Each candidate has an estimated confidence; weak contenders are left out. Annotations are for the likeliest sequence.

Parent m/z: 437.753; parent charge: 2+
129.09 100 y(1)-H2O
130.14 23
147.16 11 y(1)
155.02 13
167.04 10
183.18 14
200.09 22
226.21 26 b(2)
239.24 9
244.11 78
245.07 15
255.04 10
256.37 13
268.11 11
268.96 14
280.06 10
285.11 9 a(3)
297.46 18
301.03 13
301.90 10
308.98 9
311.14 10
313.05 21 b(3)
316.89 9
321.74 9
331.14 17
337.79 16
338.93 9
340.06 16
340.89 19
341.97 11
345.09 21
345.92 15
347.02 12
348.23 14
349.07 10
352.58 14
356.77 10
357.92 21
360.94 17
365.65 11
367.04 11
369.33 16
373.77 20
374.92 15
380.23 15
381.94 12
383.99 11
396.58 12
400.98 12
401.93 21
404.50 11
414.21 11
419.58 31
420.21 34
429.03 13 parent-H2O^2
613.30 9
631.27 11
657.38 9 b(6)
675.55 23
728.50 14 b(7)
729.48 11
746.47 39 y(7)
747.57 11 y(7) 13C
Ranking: {"KPSKSEAK": "70%"}

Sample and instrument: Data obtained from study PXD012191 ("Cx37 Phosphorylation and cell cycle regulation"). Sample species: Mus musculus. Measured on Orbitrap Fusion Lumos. Low-resolution MS/MS; allow 0.5 m/z on fragment masses.